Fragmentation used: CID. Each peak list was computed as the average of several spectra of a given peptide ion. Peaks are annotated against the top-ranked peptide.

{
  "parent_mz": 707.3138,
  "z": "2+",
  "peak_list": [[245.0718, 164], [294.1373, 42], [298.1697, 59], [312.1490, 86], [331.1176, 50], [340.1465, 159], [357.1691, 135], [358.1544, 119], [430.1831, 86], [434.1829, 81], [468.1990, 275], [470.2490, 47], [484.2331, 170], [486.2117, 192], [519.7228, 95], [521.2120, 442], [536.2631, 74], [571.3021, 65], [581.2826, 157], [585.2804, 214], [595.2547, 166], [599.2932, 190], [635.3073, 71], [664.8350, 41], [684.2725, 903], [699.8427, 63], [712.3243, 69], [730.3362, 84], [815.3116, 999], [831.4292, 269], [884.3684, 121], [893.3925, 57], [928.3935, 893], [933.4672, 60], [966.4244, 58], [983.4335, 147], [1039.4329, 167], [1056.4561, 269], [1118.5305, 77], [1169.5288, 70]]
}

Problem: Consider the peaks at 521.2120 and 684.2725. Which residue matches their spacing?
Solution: The gap equals 163.0605 and corresponds to tyrosine (Y), which has a residue mass of 163.0633.

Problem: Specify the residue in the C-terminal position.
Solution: Lysine, i.e. K.

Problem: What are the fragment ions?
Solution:
  434.1829 y4
  521.2120 y5
  684.2725 y6
  815.3116 y7
  928.3935 y8
  1056.4561 y9
  1169.5288 y10
  245.0718 b2
  358.1544 b3
  486.2117 b4
  599.2932 b5
  730.3362 b6
  893.3925 b7
  1039.4329 y9-NH3
  519.7228 y9-H2O++
  340.1465 b3-H2O
  468.1990 b4-H2O
  581.2826 b5-H2O
  712.3243 b6-H2O
  571.3021 a5
  357.1691 int DLQ
  470.2490 int DLQL

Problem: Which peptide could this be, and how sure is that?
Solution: EDLQLMYSDGDK
Posterior probability: 99%

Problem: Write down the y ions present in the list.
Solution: y4, y5, y6, y7, y8, y9 and y10.

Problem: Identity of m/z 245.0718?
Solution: Assignment for m/z 245.0718: b2, i.e. the first 2 residues (ED), charge 1+.